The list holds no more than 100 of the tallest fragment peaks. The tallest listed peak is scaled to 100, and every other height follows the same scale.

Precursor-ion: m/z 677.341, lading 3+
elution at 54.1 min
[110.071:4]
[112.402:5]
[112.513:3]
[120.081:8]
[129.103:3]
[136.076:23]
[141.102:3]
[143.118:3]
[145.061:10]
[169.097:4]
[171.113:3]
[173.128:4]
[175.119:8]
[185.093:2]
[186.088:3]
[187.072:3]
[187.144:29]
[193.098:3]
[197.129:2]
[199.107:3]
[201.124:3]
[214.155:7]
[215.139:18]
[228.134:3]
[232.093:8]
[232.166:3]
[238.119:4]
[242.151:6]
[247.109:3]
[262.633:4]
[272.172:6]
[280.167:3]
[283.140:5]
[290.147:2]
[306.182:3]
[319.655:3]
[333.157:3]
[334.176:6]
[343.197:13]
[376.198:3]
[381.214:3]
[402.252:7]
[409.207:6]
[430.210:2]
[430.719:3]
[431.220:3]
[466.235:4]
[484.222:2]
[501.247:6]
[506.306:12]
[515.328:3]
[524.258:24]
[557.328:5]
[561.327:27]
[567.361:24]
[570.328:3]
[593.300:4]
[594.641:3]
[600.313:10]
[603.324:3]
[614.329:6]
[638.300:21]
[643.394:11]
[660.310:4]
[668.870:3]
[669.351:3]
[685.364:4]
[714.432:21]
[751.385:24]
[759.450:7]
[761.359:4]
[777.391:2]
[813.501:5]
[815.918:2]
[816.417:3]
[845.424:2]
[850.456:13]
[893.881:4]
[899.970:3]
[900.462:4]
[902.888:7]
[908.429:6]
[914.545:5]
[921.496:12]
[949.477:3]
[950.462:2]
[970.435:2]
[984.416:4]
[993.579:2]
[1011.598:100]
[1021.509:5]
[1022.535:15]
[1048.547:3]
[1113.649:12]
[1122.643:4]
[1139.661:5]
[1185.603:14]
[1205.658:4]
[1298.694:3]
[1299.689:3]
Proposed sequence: SGSPANFAIYTAVLNPHDR, probability 99%
Elemental formula: C90H136N26O28
Monoisotopic mass: 2029.0017 Da
Share of listed intensity explained: 34%
Bond coverage: 14 of 18
Observed mass: 2029.001 Da
Cleavage: one end was not made by the enzyme
Peak assignments:
y1: 175.119
y2: 290.147
y4: 524.258
y4 2+: 262.633
y5: 638.300
y5 2+: 319.655
y6: 751.385
y6 2+: 376.198
y7: 850.456
y8: 921.496
y9: 1022.535
y10: 1185.603
y10 2+: 593.300
y11: 1298.694
y12 2+: 685.364
y14 2+: 815.918
y16 2+: 899.970
y16 3+: 600.313
b2: 145.061
b3: 232.093
b9: 845.424
internal PAN: 283.140
internal ANF: 333.157
internal PANF: 430.210
internal PANFA: 501.247
internal PANFAI: 614.329
imm H: 110.071
imm F: 120.081
imm Y: 136.076
y14 2+ isotope: 816.417
y11 isotope: 1299.689

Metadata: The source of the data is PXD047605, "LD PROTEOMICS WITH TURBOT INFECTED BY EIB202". Biological source: Scophthalmus maximus. The sample: material: liver lipid droplets; time: 48 hours post-injection; treatment: PBS injection (control). Protein cleavage by trypsin. Instrument = Q Exactive HF; fragmentation = HCD.